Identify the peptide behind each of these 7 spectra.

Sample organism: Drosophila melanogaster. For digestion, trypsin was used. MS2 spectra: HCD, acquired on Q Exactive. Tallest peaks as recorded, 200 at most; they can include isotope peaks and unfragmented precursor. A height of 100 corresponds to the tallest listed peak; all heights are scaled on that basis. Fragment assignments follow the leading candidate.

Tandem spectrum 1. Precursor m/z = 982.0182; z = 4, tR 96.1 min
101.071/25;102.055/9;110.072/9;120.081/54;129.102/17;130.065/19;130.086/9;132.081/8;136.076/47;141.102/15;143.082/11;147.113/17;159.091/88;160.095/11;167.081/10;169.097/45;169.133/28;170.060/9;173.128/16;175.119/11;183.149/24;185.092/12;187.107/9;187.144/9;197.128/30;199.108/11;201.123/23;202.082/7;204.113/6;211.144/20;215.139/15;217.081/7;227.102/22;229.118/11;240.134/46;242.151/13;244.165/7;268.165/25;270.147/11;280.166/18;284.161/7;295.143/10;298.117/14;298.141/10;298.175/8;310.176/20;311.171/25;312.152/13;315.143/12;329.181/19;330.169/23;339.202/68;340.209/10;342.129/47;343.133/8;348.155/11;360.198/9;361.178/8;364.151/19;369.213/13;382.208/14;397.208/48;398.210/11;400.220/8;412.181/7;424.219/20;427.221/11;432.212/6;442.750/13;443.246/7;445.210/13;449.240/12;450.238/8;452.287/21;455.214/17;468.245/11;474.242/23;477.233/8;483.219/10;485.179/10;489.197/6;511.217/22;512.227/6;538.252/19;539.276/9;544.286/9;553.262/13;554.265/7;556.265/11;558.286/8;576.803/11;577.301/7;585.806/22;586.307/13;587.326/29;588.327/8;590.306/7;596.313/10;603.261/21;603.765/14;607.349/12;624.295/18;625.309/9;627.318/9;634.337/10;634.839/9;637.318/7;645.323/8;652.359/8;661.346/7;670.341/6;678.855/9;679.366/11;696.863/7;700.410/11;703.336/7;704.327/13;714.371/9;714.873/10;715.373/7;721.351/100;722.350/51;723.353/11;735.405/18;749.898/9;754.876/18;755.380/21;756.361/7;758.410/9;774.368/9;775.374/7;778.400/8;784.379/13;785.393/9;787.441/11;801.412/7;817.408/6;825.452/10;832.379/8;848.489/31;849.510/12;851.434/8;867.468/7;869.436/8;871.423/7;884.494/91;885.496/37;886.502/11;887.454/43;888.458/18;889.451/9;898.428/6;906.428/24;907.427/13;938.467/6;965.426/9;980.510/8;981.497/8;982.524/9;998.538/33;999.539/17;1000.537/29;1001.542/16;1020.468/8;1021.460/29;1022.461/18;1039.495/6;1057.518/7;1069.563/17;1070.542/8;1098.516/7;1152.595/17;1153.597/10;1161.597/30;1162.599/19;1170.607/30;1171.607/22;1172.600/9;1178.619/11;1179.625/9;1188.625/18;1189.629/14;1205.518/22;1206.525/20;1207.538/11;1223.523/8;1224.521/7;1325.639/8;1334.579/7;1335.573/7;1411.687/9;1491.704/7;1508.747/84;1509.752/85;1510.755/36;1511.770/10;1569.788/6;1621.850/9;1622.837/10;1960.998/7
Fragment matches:
mz,ion
175.119,y1 +R
360.198,y3 +AN
474.242,y4 +N
587.326,y5 +I
700.410,y6 +I
787.441,y7 +S
884.494,y8 +P
442.750,y8++
998.538,y9 +N
1161.597,y10 +Y
1411.687,y12 +SY
1508.747,y13 +P
754.876,y13++
1178.619,y21++
211.144,b2 +IP
298.175,b3 +S
645.323,b6 +LM[+15.9949]S
758.410,b7 +L
887.454,b8 +E
1000.537,b9 +L
1188.625,b11 +ST
867.468,y8-NH3
280.166,b3-H2O
627.318,b6-H2O
869.436,b8-H2O
1069.563,b10-H2O
1170.607,b11-H2O
183.149,a2
240.134,PAA internal
268.165,APV internal
270.147,TPA internal
298.141,AEP internal
311.171,PAAA internal
339.202,PIQ internal
348.155,PSY internal
382.208,PAAAA internal
397.208,PVAE internal
443.246,SLEL internal
445.210,PSLM[+15.9949] internal
452.287,PIQL internal
468.245,EPIQ internal
511.217,PSYY internal
607.349,PVAEPI internal
101.071,Q immonium
102.055,E immonium
136.076,Y immonium
398.210,PVAE internal isotope
588.327,y5 isotope
755.380,y13++ isotope
885.496,y8 isotope
886.502,y8 2nd isotope
888.458,b8 isotope
999.539,y9 isotope
1001.542,b9 isotope
1162.599,y10 isotope
1171.607,b11-H2O isotope
1172.600,b11-H2O 2nd isotope
1189.629,b11 isotope
1509.752,y13 isotope
1510.755,y13 2nd isotope
1511.770,y13 3rd isotope
Ranking:
1) IPSLM[+15.9949]SLELSTPAAAAPVAEPIQLPSYYNPSIINANR - very likely
Bonds covered: 19 of 36

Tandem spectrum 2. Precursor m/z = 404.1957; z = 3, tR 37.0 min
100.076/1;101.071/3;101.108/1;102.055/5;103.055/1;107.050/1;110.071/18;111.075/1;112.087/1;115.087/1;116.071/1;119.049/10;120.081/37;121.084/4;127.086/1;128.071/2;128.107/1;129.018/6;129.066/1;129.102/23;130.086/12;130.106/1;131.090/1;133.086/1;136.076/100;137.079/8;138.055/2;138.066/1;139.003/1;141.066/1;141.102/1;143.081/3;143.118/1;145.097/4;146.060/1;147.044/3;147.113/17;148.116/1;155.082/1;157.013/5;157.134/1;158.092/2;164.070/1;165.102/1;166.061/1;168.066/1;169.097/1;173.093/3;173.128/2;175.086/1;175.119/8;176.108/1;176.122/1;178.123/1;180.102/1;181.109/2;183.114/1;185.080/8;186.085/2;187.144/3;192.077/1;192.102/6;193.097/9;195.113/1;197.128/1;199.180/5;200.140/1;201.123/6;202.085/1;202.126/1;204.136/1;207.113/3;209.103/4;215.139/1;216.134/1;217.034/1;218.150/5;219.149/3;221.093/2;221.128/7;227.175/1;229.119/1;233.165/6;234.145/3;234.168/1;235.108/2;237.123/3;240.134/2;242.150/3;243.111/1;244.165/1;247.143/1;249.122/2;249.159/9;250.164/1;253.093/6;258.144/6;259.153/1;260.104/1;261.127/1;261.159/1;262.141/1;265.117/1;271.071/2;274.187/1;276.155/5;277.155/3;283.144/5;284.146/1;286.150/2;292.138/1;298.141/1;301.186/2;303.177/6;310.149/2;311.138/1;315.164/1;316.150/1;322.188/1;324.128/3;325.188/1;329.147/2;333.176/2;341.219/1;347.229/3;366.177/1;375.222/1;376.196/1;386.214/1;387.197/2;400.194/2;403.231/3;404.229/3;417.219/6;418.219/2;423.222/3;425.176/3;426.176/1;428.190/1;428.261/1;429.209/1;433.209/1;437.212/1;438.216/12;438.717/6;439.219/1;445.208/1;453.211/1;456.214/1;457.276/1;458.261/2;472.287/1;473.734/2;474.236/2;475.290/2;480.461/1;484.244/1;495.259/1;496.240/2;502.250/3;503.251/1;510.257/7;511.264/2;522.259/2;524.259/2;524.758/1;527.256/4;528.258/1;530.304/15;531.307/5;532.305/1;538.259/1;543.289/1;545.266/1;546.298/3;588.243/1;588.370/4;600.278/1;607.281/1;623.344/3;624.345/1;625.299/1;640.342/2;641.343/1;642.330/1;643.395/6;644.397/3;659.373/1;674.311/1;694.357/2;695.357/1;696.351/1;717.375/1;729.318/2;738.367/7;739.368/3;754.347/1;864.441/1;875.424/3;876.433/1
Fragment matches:
mz,ion
147.113,y1 +K
276.155,y2 +E
423.222,y3 +F
510.257,y4 +S
623.344,y5 +I
738.367,y6 +D
875.424,y7 +H
438.216,y7++
473.734,y8++ +A
524.259,y9++ +T
265.117,b2 +YT
588.243,b5 +AHD
129.102,y1-H2O
130.086,y1-NH3
258.144,y2-H2O
429.209,y7-H2O++
237.123,a2
145.097,TA-CO internal
155.082,TA-H2O internal
173.093,TA internal
173.128,IS-CO internal
181.109,AH-CO internal
183.114,IS-H2O internal
201.123,IS internal
207.113,SF-CO internal
209.103,AH internal
229.119,DI internal
235.108,SF internal
253.093,HD internal
292.138,TAH-H2O internal
298.141,DIS-H2O internal
310.149,TAH internal
316.150,DIS internal
324.128,AHD internal
366.177,HDI internal
425.176,TAHD internal
437.212,AHDI internal
453.211,HDIS internal
101.108,K immonium
102.055,E immonium
110.071,H immonium
120.081,F immonium
136.076,Y immonium
111.075,H immonium isotope
121.084,F immonium isotope
130.106,y1-H2O isotope
131.090,y1-NH3 isotope
137.079,Y immonium isotope
148.116,y1 isotope
202.126,IS internal isotope
426.176,TAHD internal isotope
438.717,y7++ isotope
439.219,y7++ 2nd isotope
474.236,y8++ isotope
511.264,y4 isotope
524.758,y9++ isotope
624.345,y5 isotope
739.368,y6 isotope
876.433,y7 isotope
Ranking:
1) YTAHDISFEK - near certain
Bonds covered: 9 of 9

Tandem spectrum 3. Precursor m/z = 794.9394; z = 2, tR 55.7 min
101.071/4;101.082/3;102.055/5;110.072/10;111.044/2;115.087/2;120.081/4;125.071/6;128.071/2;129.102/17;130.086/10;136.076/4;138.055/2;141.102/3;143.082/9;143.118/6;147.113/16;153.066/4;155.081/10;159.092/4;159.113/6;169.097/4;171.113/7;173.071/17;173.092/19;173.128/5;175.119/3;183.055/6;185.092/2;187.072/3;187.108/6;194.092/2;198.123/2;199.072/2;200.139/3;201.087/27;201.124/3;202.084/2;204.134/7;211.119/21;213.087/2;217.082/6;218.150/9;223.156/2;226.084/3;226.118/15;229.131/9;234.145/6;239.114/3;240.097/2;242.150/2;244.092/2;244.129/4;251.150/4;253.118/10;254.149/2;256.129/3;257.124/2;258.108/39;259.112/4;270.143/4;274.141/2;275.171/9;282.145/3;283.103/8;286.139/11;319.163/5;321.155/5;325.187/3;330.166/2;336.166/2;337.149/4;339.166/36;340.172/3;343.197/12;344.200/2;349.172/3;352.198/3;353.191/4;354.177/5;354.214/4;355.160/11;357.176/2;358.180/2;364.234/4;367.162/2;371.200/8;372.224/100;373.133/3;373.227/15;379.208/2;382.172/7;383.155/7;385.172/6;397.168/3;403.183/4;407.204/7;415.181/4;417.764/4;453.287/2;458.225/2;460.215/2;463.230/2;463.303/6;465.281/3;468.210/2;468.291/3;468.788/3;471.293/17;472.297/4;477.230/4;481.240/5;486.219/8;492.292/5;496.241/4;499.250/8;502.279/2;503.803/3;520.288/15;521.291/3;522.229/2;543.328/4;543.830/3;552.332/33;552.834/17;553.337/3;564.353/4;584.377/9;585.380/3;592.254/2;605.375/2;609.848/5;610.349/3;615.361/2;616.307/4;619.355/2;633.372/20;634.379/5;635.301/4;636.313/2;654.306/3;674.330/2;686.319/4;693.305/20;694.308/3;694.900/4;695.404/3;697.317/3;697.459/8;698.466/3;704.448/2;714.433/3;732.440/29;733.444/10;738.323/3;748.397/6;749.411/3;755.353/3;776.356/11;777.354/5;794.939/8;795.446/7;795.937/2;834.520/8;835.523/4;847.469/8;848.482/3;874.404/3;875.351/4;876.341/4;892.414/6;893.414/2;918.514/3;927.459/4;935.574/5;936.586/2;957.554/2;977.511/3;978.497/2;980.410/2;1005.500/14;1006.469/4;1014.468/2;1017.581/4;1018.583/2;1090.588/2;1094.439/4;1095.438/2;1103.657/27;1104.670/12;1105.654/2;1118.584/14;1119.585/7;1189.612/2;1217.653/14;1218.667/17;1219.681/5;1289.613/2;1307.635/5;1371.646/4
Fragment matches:
mz,ion
147.113,y1 +K
218.150,y2 +A
275.171,y3 +G
372.224,y4 +P
471.293,y5 +V
584.377,y6 +I
697.459,y7 +L
834.520,y8 +H
417.764,y8++
935.574,y9 +T
468.291,y9++
503.803,y10++ +A
1103.657,y11 +P
552.332,y11++
609.848,y12++ +D
694.900,y14++ +GL
201.087,b2 +AE
258.108,b3 +G
486.219,b5 +LD
654.306,b7 +PA
755.353,b8 +T
892.414,b9 +H
1005.500,b10 +L
1118.584,b11 +I
1217.653,b12 +V
129.102,y1-H2O
130.086,y1-NH3
200.139,y2-H2O
201.124,y2-NH3
354.214,y4-H2O
543.328,y11-H2O++
240.097,b3-H2O
468.210,b5-H2O
874.404,b9-H2O
173.092,a2
458.225,a5
977.511,a10
1090.588,a11
794.939,precursor++
141.102,PA-CO internal
143.118,GL-CO internal
155.081,PG internal
169.097,PA internal
171.113,GL internal
185.092,DP-CO internal
187.072,EG internal
211.119,TH-CO internal
213.087,DP internal
223.156,HL-CO internal
226.118,PGA internal
239.114,TH internal
251.150,HL internal
254.149,VPG internal
270.143,PAT internal
286.139,GLD internal
325.187,VPGA internal
352.198,THL internal
364.234,HLI internal
385.172,DPAT internal
407.204,PATH internal
415.181,EGLD internal
463.303,HLIV internal
465.281,THLI internal
520.288,PATHL internal
633.372,PATHLI internal
102.055,E immonium
110.072,H immonium
259.112,b3 isotope
373.227,y4 isotope
472.297,y5 isotope
521.291,PATHL internal isotope
543.830,y11-H2O++ isotope
552.834,y11++ isotope
553.337,y11++ 2nd isotope
585.380,y6 isotope
610.349,y12++ isotope
634.379,PATHLI internal isotope
695.404,y14++ isotope
698.466,y7 isotope
795.446,precursor++ isotope
835.523,y8 isotope
893.414,b9 isotope
936.586,y9 isotope
1104.670,y11 isotope
1119.585,b11 isotope
1218.667,b12 isotope
1219.681,b12 2nd isotope
Ranking:
1) AEGLDPATHLIVPGAK - near certain
Bonds covered: 14 of 15

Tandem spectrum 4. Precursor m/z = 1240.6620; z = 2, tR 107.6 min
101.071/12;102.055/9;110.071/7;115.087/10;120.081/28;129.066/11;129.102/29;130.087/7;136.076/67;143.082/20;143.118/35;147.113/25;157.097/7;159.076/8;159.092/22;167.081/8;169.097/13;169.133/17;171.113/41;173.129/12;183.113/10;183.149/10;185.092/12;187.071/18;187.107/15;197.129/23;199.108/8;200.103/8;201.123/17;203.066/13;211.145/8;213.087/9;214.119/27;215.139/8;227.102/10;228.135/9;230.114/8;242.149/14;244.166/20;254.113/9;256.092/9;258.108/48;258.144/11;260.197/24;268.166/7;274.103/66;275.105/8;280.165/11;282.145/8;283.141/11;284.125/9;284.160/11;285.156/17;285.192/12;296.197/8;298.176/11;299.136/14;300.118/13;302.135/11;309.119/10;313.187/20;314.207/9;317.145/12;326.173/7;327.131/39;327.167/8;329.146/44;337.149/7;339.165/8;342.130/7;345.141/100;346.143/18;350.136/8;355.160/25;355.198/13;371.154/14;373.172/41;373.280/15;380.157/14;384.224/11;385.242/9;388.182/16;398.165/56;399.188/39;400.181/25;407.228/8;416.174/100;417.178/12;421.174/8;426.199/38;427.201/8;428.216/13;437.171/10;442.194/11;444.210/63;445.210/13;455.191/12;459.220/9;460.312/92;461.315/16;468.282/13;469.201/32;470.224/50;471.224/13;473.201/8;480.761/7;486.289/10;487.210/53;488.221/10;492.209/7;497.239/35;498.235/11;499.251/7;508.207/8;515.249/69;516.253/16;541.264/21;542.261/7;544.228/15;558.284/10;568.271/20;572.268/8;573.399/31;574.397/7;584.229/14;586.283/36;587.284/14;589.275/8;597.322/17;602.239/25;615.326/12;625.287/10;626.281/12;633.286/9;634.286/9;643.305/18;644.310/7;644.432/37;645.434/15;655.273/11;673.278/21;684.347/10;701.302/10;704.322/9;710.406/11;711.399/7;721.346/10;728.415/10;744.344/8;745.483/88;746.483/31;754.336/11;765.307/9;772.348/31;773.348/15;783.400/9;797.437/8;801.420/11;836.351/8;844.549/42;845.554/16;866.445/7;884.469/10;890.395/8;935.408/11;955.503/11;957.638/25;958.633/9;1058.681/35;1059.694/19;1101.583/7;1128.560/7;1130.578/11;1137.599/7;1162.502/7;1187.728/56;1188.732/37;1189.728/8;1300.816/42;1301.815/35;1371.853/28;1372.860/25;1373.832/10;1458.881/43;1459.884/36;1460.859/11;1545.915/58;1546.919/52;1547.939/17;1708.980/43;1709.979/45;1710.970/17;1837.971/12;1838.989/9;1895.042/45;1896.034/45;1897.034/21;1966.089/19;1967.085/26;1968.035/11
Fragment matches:
mz,ion
147.113,y1 +K
260.197,y2 +I
373.280,y3 +L
460.312,y4 +S
573.399,y5 +I
644.432,y6 +A
745.483,y7 +T
844.549,y8 +V
957.638,y9 +L
1058.681,y10 +T
1187.728,y11 +E
1300.816,y12 +I
1371.853,y13 +A
1458.881,y14 +S
1545.915,y15 +S
1708.980,y16 +Y
1895.042,y18 +GE
1966.089,y19 +A
171.113,b2 +AV
258.144,b3 +S
373.172,b4 +D
444.210,b5 +A
515.249,b6 +A
586.283,b7 +A
643.305,b8 +G
772.348,b9 +E
935.408,b10 +Y
129.102,y1-H2O
130.087,y1-NH3
355.160,b4-H2O
426.199,b5-H2O
497.239,b6-H2O
568.271,b7-H2O
625.287,b8-H2O
754.336,b9-H2O
1162.502,b13-H2O
143.118,a2
101.071,AG-CO internal
115.087,AA-CO internal
129.066,AG internal
143.082,AA internal
159.076,SA internal
169.097,VS-H2O internal
173.129,VT-CO internal
183.113,VT-H2O internal
187.071,DA internal
187.107,VS internal
197.129,TL-H2O internal
200.103,AAG internal
201.123,VT internal
203.066,SD internal
214.119,AAA internal
215.139,TL internal
256.092,SDA-H2O internal
258.108,DAA internal
274.103,SDA internal
284.125,VSD-H2O internal
296.197,TLV-H2O internal
302.135,VSD internal
314.207,TLV internal
329.146,DAAA internal
345.141,SDAA internal
350.136,GEY internal
385.242,LVTA internal
421.174,AGEY internal
437.171,GEYS internal
102.055,E immonium
136.076,Y immonium
275.105,SDA internal isotope
346.143,SDAA internal isotope
427.201,b5-H2O isotope
445.210,b5 isotope
461.315,y4 isotope
516.253,b6 isotope
574.397,y5 isotope
587.284,b7 isotope
644.310,b8 isotope
645.434,y6 isotope
746.483,y7 isotope
773.348,b9 isotope
845.554,y8 isotope
958.633,y9 isotope
1188.732,y11 isotope
1189.728,y11 2nd isotope
1301.815,y12 isotope
1372.860,y13 isotope
1459.884,y14 isotope
1546.919,y15 isotope
1709.979,y16 isotope
1710.970,y16 2nd isotope
1896.034,y18 isotope
1897.034,y18 2nd isotope
1967.085,y19 isotope
Ranking:
1) AVSDAAAGEYSSAIETLVTAISLIK - near certain
Bonds covered: 23 of 24

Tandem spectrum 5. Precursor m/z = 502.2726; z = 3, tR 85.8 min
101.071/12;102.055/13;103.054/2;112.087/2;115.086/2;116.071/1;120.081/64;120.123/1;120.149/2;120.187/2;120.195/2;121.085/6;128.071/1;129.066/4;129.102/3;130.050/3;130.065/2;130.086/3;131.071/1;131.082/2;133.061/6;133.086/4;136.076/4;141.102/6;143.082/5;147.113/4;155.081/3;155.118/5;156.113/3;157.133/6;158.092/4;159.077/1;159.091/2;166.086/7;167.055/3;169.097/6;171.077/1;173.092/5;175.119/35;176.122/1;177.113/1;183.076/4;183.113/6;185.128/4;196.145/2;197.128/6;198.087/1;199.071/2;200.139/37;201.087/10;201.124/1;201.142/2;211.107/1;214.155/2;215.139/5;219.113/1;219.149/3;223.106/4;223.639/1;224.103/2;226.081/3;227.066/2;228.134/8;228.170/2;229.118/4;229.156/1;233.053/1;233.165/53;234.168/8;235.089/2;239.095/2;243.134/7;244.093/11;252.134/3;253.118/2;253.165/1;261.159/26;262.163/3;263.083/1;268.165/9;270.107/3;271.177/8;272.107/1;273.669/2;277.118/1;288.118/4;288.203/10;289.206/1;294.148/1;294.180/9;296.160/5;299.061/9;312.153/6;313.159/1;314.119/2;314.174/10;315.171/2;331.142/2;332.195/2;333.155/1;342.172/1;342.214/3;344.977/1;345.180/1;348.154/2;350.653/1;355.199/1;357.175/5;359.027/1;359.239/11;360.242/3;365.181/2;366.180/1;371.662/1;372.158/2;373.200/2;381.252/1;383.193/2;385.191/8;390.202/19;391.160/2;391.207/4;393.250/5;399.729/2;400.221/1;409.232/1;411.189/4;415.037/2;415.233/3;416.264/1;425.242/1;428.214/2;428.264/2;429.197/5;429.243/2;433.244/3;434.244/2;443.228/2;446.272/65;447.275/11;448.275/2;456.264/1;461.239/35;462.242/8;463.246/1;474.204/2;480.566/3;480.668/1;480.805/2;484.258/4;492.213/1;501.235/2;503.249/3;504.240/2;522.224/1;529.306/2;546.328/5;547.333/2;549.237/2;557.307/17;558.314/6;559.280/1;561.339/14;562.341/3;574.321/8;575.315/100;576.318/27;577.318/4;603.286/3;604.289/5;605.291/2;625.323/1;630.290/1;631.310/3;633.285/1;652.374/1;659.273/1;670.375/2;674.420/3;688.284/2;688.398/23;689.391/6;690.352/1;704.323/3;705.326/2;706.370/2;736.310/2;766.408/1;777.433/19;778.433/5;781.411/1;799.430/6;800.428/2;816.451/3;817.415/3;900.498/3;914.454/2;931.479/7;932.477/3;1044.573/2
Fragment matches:
mz,ion
175.119,y1 +R
288.203,y2 +L
359.239,y3 +A
446.272,y4 +S
223.639,y4++
575.315,y5 +E
688.398,y6 +I
816.451,y7 +Q
931.479,y8 +D
1044.573,y9 +I
261.159,b2 +FI
390.202,b3 +E
461.239,b4 +A
574.321,b5 +I
817.415,b7 +DQ
158.092,y1-NH3
271.177,y2-NH3
342.214,y3-NH3
428.264,y4-H2O
429.243,y4-NH3
557.307,y5-H2O
799.430,y7-NH3
399.729,y7-H2O++
400.221,y7-NH3++
914.454,y8-NH3
443.228,b4-H2O
233.165,a2
433.244,a4
546.328,a5
131.082,SA-CO internal
157.133,AI-CO internal
159.077,SA internal
173.092,EA-CO internal
183.076,EA-H2O internal
185.128,AI internal
201.087,EA internal
201.124,ID-CO internal
215.139,IE-CO internal
229.118,ID internal
243.134,IE internal
244.093,DQ internal
270.107,ESA-H2O internal
288.118,ESA internal
357.175,IDQ internal
428.214,AIDQ internal
429.197,EAID internal
101.071,Q immonium
102.055,E immonium
112.087,R-NH3 immonium
120.081,F immonium
176.122,y1 isotope
234.168,a2 isotope
262.163,b2 isotope
289.206,y2 isotope
360.242,y3 isotope
391.207,b3 isotope
434.244,a4 isotope
447.275,y4 isotope
448.275,y4 2nd isotope
462.242,b4 isotope
463.246,b4 2nd isotope
547.333,a5 isotope
558.314,y5-H2O isotope
576.318,y5 isotope
577.318,y5 2nd isotope
800.428,y7-NH3 isotope
932.477,y8 isotope
Ranking:
1) FIEAIDQIESALR - near certain
Bonds covered: 11 of 12

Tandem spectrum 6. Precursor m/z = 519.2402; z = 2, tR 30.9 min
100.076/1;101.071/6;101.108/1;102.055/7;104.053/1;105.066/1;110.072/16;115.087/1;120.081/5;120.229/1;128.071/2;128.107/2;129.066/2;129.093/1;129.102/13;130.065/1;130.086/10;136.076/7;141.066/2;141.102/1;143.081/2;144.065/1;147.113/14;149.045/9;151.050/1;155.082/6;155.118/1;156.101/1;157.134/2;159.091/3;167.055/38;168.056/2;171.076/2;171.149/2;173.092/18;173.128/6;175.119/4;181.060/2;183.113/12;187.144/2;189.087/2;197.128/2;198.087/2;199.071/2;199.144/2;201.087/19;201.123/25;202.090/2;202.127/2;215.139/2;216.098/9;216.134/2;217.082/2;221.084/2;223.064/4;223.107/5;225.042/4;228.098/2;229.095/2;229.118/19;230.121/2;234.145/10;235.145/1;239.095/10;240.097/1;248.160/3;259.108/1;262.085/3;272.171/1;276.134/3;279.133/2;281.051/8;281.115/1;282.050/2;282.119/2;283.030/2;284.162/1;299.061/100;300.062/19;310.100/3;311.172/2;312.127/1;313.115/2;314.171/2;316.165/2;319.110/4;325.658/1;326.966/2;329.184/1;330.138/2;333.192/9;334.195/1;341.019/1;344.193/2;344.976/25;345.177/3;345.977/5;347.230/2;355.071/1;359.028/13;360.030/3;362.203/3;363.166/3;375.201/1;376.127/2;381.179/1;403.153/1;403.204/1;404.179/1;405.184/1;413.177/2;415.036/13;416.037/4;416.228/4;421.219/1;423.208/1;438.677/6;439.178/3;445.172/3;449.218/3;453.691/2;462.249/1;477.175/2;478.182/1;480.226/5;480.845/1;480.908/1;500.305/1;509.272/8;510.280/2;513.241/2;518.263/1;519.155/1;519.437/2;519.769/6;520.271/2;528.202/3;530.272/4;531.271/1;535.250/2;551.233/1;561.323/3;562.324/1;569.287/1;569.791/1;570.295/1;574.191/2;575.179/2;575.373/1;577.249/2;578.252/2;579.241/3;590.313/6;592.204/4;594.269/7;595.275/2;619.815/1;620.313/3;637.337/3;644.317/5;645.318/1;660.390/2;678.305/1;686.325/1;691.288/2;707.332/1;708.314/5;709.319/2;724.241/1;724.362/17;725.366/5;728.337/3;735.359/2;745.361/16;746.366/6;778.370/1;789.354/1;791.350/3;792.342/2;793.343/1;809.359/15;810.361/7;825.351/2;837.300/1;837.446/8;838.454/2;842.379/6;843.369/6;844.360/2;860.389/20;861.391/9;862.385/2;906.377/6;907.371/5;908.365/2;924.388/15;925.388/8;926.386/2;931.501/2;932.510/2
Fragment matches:
mz,ion
147.113,y1 +K
333.192,y2 +W
480.226,y3 +M[+15.9949]
594.269,y4 +N
708.314,y5 +N
809.359,y6 +T
405.184,y6++
924.388,y7 +D
229.118,b2 +ID
129.102,y1-H2O
130.086,y1-NH3
316.165,y2-NH3
416.228,y3-CH4SO
530.272,y4-CH4SO
577.249,y4-NH3
644.317,y5-CH4SO
691.288,y5-NH3
745.361,y6-CH4SO
791.350,y6-H2O
860.389,y7-CH4SO
906.377,y7-H2O
453.691,y7-H2O++
201.123,a2
101.108,K immonium
104.053,M immonium
159.091,W immonium
202.127,a2 isotope
230.121,b2 isotope
334.195,y2 isotope
531.271,y4-CH4SO isotope
578.252,y4-NH3 isotope
595.275,y4 isotope
645.318,y5-CH4SO isotope
709.319,y5 isotope
746.366,y6-CH4SO isotope
810.361,y6 isotope
861.391,y7-CH4SO isotope
925.388,y7 isotope
926.386,y7 2nd isotope
Ranking:
1) IDTNNM[+15.9949]WK - near certain
Bonds covered: 7 of 7

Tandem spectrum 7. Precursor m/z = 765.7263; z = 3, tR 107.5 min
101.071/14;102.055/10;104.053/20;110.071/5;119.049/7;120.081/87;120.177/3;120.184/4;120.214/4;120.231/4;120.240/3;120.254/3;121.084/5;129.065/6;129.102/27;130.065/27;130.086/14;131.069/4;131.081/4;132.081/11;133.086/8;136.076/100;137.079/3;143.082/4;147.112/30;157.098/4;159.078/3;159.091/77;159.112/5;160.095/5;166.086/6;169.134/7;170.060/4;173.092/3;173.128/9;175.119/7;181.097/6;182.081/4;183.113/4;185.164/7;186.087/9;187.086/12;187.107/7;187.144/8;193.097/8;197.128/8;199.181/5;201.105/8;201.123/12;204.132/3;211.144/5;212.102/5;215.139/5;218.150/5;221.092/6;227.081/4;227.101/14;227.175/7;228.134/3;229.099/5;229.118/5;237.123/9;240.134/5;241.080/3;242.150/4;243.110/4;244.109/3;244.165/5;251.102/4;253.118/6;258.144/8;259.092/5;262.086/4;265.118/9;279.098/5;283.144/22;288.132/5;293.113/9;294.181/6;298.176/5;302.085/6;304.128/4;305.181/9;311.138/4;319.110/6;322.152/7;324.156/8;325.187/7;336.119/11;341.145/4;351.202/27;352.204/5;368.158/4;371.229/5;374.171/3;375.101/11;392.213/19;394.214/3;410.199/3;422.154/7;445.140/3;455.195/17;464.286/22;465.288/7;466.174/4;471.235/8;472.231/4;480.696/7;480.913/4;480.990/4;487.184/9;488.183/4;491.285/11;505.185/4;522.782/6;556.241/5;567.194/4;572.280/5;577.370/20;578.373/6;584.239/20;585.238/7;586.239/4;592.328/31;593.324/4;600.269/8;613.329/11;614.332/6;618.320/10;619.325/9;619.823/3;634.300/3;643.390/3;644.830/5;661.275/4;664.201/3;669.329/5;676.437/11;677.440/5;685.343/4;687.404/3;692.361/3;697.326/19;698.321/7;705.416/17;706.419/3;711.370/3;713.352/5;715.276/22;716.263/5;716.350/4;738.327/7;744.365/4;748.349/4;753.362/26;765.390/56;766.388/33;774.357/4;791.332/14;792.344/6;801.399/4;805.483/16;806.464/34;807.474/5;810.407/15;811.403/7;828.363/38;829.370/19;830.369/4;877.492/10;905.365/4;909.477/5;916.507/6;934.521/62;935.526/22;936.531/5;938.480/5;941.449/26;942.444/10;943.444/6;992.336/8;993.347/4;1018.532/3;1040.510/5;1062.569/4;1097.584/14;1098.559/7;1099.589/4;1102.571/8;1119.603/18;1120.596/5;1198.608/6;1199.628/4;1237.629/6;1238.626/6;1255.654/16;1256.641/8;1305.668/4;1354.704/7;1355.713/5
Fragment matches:
mz,ion
147.112,y1 +K
294.181,y2 +F
351.202,y3 +G
464.286,y4 +L
577.370,y5 +L
676.437,y6 +V
805.483,y7 +E
934.521,y8 +E
1097.584,y9 +Y
1255.654,y11 +GT
229.099,b2 +MP
455.195,b4 +PE
715.276,b6 +ME
828.363,b7 +I
941.449,b8 +I
1040.510,b9 +V
129.102,y1-H2O
130.086,y1-NH3
916.507,y8-H2O
1237.629,y11-H2O
201.105,a2
157.098,VG internal
199.181,II-CO internal
201.123,EV-CO internal
227.101,PE internal
227.175,II internal
229.118,EV internal
237.123,TY-CO internal
240.134,VGT-H2O internal
241.080,EE-H2O internal
258.144,VGT internal
259.092,EE internal
265.118,TY internal
293.113,YE internal
324.156,PPE internal
371.229,IVGT internal
374.171,MEI internal
422.154,YEE internal
487.184,PEME internal
584.239,PPEME internal
600.269,PEMEI internal
697.326,PPEMEI internal
713.352,PEMEII internal
102.055,E immonium
104.053,M immonium
120.081,F immonium
136.076,Y immonium
137.079,Y immonium isotope
352.204,y3 isotope
465.288,y4 isotope
488.183,PEME internal isotope
578.373,y5 isotope
585.238,PPEME internal isotope
586.239,PPEME internal 2nd isotope
677.440,y6 isotope
829.370,b7 isotope
830.369,b7 2nd isotope
935.526,y8 isotope
936.531,y8 2nd isotope
942.444,b8 isotope
943.444,b8 2nd isotope
1238.626,y11-H2O isotope
Ranking:
1) MPPEMEIIVGTYEEVLLGFK - near certain
Bonds covered: 15 of 19